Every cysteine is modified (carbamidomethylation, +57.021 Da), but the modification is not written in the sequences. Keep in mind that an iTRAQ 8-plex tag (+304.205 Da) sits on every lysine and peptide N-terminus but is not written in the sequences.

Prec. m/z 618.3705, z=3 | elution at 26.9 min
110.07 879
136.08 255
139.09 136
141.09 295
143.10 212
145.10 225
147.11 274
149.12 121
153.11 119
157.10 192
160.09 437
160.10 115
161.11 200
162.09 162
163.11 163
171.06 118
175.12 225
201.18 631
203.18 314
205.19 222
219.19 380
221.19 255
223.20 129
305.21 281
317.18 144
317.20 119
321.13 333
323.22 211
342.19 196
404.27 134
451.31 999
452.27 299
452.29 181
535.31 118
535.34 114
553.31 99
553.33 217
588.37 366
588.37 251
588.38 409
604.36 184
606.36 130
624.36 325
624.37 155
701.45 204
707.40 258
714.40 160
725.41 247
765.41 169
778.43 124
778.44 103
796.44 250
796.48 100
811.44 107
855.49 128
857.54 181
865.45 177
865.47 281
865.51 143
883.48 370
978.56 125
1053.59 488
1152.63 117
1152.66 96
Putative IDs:
- FTATASLGVIHK - confident
Modifications: only the fixed ones | Molecular formula: C71[13C]14H141N21[15N]2O22 | Calculated monoisotopic mass: 1852.1032 Da | Mass error: -7.3 ppm
Peak assignments:
  451.31 y1 +K
  588.37 y2 +H
  701.45 y3 +I
  857.54 y5 +GV
  452.29 b1 +F
  553.33 b2 +T
  624.36 b3 +A
  725.41 b4 +T
  796.44 b5 +A
  883.48 b6 +S
  1053.59 b8 +LG
  1152.66 b9 +V
  535.31 b2-H2O
  606.36 b3-H2O
  707.40 b4-H2O
  778.44 b5-H2O
  865.47 b6-H2O
  978.56 b7-H2O
  855.49 a6
  110.07 imm. H
  305.21 whole tag

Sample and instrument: The sample analysed here came from Mus musculus. The sample: material: cultured fibroblast cells; time: 24 h treatment; medium: DMEM with 10% fetal bovine serum; mixed in run: normal NIH-3T3 and Ras-transformed NIH-3T3 cells treated with vehicle (DMSO), geldanamycin, PU-H71 or pochoxime A. The protein sample was treated with trypsin for digestion. The instrument used was TripleTOF 5600.